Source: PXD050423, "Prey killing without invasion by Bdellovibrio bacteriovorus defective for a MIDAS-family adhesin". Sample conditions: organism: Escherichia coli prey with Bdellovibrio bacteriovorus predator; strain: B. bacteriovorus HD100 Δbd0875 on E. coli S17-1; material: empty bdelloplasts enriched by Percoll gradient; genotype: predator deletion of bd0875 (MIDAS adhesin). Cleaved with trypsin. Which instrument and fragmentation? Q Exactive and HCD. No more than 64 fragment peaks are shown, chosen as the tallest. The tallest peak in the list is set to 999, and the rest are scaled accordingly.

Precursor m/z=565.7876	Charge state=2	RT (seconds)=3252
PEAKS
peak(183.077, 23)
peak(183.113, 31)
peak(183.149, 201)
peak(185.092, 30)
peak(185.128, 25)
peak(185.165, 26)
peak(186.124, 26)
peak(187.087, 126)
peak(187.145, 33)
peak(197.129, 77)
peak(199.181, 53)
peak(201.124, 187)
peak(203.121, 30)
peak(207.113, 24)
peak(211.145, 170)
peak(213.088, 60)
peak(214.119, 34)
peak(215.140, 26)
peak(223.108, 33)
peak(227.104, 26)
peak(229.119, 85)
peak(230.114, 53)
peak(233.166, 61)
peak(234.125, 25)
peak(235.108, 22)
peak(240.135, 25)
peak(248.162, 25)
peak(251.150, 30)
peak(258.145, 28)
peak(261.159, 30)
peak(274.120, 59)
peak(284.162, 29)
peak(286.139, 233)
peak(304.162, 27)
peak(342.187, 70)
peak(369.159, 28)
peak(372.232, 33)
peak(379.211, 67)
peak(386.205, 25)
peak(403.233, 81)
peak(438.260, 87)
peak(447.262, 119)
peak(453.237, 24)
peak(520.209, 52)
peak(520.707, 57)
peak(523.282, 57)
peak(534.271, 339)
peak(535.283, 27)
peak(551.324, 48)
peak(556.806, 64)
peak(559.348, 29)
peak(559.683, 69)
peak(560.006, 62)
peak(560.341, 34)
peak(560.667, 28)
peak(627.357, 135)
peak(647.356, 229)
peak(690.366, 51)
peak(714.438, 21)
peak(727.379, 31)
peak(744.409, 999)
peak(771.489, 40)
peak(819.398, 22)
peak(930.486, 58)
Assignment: EAWPLMVER
Match probability: 99%
Mods: none; Molecular formula: C51H79N13O14S; Share of listed intensity explained: 39%; Bond coverage: 6 of 8; Measured neutral mass: 1129.561 Da
Annotated peaks: 183.077 = b(2)-H2O, 304.162 = y(2), 342.187 = PLM internal, 369.159 = b(3)-H2O, 386.205 = y(3)-NH3, 403.233 = y(3), 534.271 = y(4), 647.356 = y(5), 727.379 = y(6)-NH3, 744.409 = y(6), 930.486 = y(7)